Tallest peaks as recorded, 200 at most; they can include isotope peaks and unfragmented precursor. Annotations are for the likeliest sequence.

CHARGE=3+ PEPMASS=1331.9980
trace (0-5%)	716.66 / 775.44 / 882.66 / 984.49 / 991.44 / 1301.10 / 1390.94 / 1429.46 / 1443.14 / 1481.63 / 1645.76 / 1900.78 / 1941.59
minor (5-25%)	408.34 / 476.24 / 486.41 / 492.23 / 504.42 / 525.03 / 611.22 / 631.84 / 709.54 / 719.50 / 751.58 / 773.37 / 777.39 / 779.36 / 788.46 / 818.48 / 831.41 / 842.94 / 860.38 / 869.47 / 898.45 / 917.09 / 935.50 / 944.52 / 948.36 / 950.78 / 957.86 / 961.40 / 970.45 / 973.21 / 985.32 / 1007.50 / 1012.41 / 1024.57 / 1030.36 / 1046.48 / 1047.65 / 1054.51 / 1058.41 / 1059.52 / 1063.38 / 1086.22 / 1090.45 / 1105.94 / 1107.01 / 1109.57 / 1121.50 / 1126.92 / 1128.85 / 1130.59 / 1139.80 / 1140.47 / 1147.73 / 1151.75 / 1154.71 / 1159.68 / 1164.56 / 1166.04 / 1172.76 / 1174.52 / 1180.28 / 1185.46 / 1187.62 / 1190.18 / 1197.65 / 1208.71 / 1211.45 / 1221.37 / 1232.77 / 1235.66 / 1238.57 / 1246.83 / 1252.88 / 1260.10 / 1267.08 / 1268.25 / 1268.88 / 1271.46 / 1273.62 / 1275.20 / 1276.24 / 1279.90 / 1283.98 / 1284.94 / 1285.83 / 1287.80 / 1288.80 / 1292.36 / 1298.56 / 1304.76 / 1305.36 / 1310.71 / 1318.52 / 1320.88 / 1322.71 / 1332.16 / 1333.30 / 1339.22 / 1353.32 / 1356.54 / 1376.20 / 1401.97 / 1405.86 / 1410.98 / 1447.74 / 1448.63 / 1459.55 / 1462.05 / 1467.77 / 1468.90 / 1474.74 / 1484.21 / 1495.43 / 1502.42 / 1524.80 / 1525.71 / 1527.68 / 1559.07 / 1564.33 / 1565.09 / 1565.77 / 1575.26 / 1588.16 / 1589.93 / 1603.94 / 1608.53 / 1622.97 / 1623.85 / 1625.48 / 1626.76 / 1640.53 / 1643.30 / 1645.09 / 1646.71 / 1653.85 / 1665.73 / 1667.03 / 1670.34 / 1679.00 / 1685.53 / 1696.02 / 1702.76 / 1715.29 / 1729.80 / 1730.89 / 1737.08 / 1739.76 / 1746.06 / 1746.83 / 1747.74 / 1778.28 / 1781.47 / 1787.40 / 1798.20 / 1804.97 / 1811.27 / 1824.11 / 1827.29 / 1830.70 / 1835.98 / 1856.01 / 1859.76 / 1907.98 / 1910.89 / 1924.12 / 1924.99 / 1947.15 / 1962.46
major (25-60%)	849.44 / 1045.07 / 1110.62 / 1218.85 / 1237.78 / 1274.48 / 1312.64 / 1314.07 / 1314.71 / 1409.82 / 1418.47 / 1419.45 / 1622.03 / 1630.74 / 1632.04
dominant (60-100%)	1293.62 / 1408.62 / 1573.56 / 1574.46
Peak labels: no assignments
Leading candidate: no confident match
Measured neutral mass: 3992.972 Da

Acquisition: The sample material stems from Borreliella burgdorferi. Experimental condition: run type: fraction series; strain: B31-5A4; material: cell lysate; medium: BSK-II medium; extract: glycerol gradient 10-40% fraction; fraction: fraction 5. The proteins were cleaved with trypsin. The peptide ions were fragmented by CID; the mass spectrometer was LTQ Orbitrap Velos. Fragments were measured at unit resolution, so match them within 0.5 m/z.